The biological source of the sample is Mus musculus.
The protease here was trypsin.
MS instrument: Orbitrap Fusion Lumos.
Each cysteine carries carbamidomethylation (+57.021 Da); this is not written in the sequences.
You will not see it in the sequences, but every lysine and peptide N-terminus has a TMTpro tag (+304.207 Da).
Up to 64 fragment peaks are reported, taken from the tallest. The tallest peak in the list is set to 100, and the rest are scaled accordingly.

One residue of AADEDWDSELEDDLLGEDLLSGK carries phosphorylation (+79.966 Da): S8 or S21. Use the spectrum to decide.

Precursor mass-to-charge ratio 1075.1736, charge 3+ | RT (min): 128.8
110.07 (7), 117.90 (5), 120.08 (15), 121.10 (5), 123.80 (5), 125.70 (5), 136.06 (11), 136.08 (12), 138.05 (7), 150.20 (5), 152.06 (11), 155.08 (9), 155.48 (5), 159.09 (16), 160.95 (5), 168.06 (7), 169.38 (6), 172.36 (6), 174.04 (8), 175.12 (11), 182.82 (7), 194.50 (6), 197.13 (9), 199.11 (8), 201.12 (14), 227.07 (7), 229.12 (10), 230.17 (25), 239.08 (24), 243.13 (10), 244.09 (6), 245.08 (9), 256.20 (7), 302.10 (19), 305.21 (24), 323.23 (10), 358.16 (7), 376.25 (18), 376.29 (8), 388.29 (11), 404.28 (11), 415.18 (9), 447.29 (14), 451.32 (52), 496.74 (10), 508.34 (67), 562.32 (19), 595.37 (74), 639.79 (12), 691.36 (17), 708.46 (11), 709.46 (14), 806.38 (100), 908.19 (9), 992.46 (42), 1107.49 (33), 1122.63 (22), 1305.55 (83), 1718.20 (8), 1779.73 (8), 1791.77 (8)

It sits on S8: AADEDWDS[Phospho]ELEDDLLGEDLLSGK. Looking at y3 at 595.37, y4 at 708.46 and y8 at 1122.63, the match is with S8, not with S21.

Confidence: 0.99
Fragment assignments: {"159.09": "imm(W)", "201.12": "internal LS", "227.07": "internal DE-H2O", "229.12": "internal DL", "243.13": "internal EL", "245.08": "internal DE", "302.10": "internal GED", "305.21": "tag ion", "358.16": "internal LED", "376.25": "b1", "415.18": "internal LGED", "447.29": "b2", "451.32": "y1", "508.34": "y2", "562.32": "b3", "595.37": "y3", "691.36": "b4", "708.46": "y4", "806.38": "b5", "992.46": "b6", "1107.49": "b7", "1122.63": "y8", "1305.55": "b9-H3PO4"}